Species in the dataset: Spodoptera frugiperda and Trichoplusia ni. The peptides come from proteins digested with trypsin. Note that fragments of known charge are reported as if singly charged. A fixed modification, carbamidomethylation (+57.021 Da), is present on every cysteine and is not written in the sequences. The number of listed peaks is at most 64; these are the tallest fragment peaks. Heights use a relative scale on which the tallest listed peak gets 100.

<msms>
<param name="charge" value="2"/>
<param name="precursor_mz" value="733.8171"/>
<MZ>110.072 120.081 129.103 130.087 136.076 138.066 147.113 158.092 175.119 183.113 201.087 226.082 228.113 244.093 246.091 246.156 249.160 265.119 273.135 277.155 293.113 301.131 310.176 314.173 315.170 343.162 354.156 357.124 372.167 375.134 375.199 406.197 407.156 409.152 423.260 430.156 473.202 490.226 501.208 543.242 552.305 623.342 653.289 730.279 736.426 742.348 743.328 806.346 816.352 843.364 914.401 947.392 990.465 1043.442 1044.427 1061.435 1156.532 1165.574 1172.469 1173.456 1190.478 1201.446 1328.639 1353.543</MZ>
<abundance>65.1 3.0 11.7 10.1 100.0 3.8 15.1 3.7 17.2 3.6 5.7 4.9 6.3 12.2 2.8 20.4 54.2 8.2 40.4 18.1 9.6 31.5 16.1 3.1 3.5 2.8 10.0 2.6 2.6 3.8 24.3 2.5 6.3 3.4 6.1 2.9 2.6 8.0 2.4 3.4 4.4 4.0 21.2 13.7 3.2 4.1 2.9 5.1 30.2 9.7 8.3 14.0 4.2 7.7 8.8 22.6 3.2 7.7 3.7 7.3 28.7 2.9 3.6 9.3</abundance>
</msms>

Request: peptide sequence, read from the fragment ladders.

With m/z 733.8171 and charge 2+, the precursor has a neutral mass of 1465.620 Da.

Starting from water plus a proton (19.018), the y series reads from the C-terminus:
y1 175.119: +156.101 = R
y2 246.156: +71.037 = A
y3 375.199: +129.043 = E
y4 490.226: +115.027 = D
y5 653.289: +163.063 = Y
y6 816.352: +163.063 = Y
y7 947.392: +131.040 = M
y8 1061.435: +114.043 = N
y9 1190.478: +129.043 = E
y10 1353.543: +163.065 = Y
Step from the final y ion to the whole peptide (MH+): 113.08 = L/I

b ladder as read from the N-terminus, with a proton (1.007) as the base:
b2 277.155: +276.148 = a gap that could be L/I + Y
b3 406.197: +129.042 = E

Peptide match IYENMYYDEAR; calc. mass 1465.618 Da. The steps do not tell L from I, so the letters chosen there are not shown by the ladders.

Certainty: very strong, 99%
Peak labels: 136.076 -> immonium Y; 249.160 -> a2; 816.352 -> y6; 1190.478 -> y9; 375.199 -> y3; 1061.435 -> y8; 653.289 -> y5; 246.156 -> y2; 277.155 -> b2; 175.119 -> y1; 947.392 -> y7; 244.093 -> int(EN); 293.113 -> int(YE); 1353.543 -> y10; 265.119 -> int(YE-CO); 490.226 -> y4; 1173.456 -> y9-NH3; 407.156 -> int(YEN); 201.087 -> int(EA); 226.082 -> int(EN-H2O); 375.134 -> int(ENM); 1172.469 -> y9-H2O; 158.092 -> y1-NH3; 409.152 -> int(NMY); 246.091 -> int(NM); 473.202 -> y4-NH3; 357.124 -> int(ENM-H2O); 406.197 -> b3